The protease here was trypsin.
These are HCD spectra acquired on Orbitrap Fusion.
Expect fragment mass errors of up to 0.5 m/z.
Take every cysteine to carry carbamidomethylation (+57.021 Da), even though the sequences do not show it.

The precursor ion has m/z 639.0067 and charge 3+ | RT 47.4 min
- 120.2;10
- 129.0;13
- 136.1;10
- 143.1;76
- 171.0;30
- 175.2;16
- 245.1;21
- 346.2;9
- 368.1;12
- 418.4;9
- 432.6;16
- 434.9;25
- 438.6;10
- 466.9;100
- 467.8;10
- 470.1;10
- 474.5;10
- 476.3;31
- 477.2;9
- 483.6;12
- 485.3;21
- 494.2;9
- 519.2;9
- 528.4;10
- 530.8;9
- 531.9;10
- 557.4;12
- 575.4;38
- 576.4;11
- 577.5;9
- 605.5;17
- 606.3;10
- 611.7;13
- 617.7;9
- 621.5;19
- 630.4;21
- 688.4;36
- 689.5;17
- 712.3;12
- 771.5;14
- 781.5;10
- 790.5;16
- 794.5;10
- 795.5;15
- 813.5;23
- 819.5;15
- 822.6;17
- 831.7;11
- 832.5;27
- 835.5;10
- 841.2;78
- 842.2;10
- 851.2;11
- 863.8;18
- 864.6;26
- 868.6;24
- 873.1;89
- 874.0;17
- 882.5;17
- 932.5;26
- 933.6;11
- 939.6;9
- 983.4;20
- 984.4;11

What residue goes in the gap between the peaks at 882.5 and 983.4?
The interval measures 100.9 and matches threonine (T), residue mass 101.0.

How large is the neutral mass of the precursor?
From (m/z − 1.00728) × 3 we get 1913.998 Da.

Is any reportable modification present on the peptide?
Yes, as follows: oxidation on M12.

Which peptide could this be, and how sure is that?
#1 AVTGRPGNETPM(ox)LVSTIR (prob. 99%)

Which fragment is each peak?
a2 = 143.1; b2 = 171.0; y1 = 175.2; y7^2 = 418.4; y8^2 = 466.9; y4 = 476.3; y4 iso1 = 477.2; b5 = 485.3; b11-H2O^2 = 531.9; y5 = 575.4; y5 iso1 = 576.4; y6 = 688.4; y6 iso1 = 689.5; y15^2 = 822.6; y7 = 835.5; y16^2 = 873.1; b9 = 882.5; y8 = 932.5; y8 iso1 = 933.6; b10 = 983.4; b10 iso1 = 984.4